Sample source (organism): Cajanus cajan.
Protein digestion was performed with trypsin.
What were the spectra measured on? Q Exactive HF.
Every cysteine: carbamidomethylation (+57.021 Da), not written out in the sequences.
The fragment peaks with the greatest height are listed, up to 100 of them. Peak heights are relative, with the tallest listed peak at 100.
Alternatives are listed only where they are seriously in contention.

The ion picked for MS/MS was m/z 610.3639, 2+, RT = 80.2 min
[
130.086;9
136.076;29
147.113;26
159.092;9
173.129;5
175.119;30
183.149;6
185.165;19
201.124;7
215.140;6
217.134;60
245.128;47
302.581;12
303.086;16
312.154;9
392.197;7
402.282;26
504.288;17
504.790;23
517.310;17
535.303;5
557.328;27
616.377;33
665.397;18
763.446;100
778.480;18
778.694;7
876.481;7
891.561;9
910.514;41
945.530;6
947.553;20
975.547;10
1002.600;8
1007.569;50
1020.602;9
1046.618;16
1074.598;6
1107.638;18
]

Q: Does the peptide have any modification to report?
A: No modification to report.

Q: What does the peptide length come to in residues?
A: The peptide is 10 residues long.

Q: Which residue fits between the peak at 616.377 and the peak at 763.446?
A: The match is phenylalanine (F): gap 147.069, residue mass 147.068.

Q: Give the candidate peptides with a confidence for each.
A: {"LVPFFVDVKR": 0.99}

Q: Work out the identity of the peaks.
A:
763.446: y6
217.134: int. PF-CO
1007.569: y8
245.128: int. PF
910.514: y7
616.377: y5
175.119: y1
402.282: y3
185.165: a2
504.288: y8²⁺
517.310: y4
392.197: int. PFF

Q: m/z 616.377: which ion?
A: For m/z 616.377, the assignment is y5: the last 5 residues (VDVKR), charge 1+.